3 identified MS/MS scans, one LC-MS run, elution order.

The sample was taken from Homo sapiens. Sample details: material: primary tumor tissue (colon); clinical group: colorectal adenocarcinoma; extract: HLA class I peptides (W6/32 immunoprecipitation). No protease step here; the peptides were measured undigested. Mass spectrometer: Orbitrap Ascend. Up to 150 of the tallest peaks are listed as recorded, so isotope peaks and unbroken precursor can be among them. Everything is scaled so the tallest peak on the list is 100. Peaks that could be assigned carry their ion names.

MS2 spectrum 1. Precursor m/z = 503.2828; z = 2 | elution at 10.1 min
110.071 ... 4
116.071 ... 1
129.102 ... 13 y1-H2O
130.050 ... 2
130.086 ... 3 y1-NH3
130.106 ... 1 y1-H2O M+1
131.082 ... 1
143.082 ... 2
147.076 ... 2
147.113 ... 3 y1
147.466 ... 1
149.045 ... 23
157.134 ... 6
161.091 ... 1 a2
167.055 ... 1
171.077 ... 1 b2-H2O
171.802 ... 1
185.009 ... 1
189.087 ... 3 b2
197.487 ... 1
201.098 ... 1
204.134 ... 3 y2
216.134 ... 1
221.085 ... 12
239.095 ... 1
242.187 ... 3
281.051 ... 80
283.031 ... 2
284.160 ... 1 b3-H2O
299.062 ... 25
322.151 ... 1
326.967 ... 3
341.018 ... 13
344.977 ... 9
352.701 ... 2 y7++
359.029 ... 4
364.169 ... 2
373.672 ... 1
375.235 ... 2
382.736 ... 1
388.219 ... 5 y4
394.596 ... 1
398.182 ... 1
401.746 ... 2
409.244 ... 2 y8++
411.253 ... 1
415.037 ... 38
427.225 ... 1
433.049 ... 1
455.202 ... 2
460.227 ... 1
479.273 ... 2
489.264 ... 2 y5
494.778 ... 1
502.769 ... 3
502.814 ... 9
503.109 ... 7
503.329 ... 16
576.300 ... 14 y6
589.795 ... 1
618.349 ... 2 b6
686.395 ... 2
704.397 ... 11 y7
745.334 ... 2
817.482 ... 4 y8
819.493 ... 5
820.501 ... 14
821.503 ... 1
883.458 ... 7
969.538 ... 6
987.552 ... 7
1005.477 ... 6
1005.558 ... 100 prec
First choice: STIKSTPSGK
Conf.: fairly confident
Precursor mass error: +0.8 ppm
Intensity explained: 33%
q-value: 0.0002
Taxon: Homo sapiens
Precursor neutral mass: 1004.551 Da

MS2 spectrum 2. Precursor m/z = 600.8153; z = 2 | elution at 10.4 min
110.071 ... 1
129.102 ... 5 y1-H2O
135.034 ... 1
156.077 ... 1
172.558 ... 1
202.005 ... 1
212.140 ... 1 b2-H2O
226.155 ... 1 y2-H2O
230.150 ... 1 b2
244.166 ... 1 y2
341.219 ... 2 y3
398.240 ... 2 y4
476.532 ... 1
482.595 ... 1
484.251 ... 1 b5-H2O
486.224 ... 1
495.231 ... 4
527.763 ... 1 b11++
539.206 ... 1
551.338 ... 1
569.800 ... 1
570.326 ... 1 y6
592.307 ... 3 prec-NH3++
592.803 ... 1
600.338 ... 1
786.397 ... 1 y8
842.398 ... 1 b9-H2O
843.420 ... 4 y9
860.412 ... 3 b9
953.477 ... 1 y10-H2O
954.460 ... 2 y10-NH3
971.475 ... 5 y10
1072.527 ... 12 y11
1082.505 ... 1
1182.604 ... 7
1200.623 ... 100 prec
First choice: KTQGSETAGPPK
Conf.: confident
Precursor mass error: +1.2 ppm
Intensity explained: 88%
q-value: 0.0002
Taxon: Homo sapiens
Precursor neutral mass: 1199.616 Da

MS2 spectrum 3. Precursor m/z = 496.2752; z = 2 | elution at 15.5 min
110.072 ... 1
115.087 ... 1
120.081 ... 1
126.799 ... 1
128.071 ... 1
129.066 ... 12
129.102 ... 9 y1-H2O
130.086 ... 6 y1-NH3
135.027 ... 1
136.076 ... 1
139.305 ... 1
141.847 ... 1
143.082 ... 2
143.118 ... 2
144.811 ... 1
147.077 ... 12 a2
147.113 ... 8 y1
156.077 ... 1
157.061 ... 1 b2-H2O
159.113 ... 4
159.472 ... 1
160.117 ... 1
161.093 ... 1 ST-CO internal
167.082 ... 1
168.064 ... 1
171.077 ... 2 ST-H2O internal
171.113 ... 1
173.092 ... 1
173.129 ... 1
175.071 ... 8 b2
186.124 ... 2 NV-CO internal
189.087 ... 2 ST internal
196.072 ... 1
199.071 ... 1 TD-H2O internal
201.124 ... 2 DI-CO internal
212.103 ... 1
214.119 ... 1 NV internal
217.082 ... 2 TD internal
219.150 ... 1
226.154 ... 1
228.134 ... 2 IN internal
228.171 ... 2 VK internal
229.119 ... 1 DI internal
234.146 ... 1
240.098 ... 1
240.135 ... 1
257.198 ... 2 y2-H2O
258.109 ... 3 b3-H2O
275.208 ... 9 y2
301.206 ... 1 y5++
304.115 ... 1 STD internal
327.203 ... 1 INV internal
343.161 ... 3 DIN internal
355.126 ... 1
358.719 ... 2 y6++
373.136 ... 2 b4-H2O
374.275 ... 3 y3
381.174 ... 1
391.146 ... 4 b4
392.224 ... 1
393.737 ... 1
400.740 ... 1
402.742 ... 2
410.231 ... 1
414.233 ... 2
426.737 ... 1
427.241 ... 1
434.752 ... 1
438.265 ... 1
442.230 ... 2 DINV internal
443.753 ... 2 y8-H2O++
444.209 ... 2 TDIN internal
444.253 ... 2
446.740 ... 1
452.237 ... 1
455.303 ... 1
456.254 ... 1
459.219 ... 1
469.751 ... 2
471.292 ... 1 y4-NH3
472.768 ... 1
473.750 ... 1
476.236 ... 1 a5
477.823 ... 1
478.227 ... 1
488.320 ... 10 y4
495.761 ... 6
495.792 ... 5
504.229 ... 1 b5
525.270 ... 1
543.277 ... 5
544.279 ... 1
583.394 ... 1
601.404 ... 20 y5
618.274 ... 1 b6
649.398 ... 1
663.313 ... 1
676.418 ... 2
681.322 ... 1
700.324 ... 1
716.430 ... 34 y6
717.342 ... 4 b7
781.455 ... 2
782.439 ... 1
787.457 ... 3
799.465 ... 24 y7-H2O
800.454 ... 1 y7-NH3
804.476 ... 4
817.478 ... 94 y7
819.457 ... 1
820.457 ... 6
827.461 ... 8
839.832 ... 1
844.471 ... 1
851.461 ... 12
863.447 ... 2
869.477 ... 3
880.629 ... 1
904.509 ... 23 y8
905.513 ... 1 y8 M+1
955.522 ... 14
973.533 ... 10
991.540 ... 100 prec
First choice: SSTDINVKK
Conf.: confident
Precursor mass error: +1.3 ppm
Intensity explained: 73%
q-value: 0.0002
Taxon: Homo sapiens
Precursor neutral mass: 990.536 Da